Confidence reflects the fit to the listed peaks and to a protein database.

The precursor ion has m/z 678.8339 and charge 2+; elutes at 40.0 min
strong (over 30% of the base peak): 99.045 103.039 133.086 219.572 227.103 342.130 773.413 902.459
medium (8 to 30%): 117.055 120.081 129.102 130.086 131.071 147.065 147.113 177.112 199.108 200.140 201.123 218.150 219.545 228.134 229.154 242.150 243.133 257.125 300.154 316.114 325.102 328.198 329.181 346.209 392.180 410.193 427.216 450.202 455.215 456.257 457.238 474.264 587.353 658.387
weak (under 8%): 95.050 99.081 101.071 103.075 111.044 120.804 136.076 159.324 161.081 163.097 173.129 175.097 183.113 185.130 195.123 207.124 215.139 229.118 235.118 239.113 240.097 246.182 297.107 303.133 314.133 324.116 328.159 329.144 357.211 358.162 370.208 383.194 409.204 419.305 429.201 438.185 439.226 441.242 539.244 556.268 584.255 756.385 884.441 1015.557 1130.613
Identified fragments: 147.113 y1 +K, 658.387 y7, 773.413 y8 +D, 902.459 y9 +E, 243.133 b2 +IE, 358.162 b3 +D, 455.215 b4 +P, 584.255 b5 +E, 129.102 y1-H2O, 130.086 y1-NH3, 756.385 y8-NH3, 884.441 y9-H2O, 215.139 a2, 427.216 a4
Possible sequences: {"IEDPEDPAASKGK": "good"}
Mods: none; Chemical formula: C57H93N15O23; Calculated mass: 1355.6569 Da; Precursor error: -2.7 ppm; Share of listed intensity explained: 20%; Bonds covered: 6 of 12; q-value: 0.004; From protein: Glycogen phosphorylase (GPH1, P06738); Location: 144-156; Species: Saccharomyces cerevisiae; Order taken from the database: I1-E2, P7-G12

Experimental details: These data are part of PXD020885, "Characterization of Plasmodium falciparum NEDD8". The sample is from Saccharomyces cerevisiae. Experimental condition: strain: BY4741; material: anti-HA immunoprecipitate of cell lysate; genotype: rub1 deletion expressing HA-tagged P. falciparum NEDD8; treatment: anti-HA immunoprecipitation; medium: YPD; extract: in-gel tryptic digest. The sample was digested using trypsin. Peptides were fragmented with HCD and the spectra were recorded on Q Exactive HF.